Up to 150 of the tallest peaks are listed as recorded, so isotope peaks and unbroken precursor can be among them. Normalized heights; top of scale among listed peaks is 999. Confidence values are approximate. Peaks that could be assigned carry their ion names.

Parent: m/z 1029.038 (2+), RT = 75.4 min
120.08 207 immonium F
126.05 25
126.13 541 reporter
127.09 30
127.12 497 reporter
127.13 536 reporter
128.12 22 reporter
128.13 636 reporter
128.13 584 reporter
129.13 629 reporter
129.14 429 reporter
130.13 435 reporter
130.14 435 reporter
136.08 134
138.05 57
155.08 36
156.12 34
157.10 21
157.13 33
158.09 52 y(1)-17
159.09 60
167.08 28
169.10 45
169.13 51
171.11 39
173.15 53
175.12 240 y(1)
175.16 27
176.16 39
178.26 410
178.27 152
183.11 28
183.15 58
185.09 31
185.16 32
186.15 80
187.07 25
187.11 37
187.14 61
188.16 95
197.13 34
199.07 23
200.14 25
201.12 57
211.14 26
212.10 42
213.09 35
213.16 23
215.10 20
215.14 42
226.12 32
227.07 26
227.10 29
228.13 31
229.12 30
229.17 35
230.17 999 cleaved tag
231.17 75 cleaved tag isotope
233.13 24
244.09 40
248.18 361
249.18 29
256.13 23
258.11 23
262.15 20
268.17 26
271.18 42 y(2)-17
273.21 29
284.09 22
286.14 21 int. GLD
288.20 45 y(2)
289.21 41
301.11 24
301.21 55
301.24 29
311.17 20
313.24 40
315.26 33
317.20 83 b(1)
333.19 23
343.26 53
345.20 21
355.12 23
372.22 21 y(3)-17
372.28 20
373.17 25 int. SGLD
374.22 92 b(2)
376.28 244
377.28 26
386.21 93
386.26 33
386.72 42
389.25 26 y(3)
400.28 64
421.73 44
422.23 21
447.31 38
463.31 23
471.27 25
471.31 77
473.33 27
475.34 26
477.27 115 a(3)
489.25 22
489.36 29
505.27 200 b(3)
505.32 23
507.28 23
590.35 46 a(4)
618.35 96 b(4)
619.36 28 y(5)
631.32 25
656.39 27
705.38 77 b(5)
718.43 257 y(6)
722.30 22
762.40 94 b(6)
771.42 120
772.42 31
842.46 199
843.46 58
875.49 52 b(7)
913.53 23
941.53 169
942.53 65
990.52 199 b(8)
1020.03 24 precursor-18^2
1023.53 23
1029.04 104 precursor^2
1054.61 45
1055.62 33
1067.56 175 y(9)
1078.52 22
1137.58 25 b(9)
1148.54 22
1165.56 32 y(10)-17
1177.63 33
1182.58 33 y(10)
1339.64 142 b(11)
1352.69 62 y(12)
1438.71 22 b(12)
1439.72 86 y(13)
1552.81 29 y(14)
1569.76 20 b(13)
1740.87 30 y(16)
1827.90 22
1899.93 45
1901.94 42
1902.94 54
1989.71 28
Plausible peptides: {"(tmt)-SGMISGLDFSDVMVTIR": 0.99}
Modifications: a TMT 6/10/11-plex tag on the N-terminus | Theoretical neutral mass: 2056.0536 Da | Share of listed intensity explained: 62% | Cleavages seen: 15 of 16 | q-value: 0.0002 | Order not fixed by the main ion series: S10-D11

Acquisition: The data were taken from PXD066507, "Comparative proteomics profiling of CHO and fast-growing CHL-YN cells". The sample was taken from Cricetulus griseus. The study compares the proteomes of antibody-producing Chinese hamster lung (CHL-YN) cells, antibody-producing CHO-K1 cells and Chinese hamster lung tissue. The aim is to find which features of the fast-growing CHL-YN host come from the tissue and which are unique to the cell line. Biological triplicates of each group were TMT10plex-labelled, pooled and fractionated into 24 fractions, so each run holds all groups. Sample details: tmt channels: CHO-K1-IgG cells, CHL-YN-IgG cells, lung tissue (triplicates); fraction: 12. The digest was prepared with trypsin. Tandem mass spectra were obtained on Orbitrap Fusion Lumos by means of HCD fragmentation.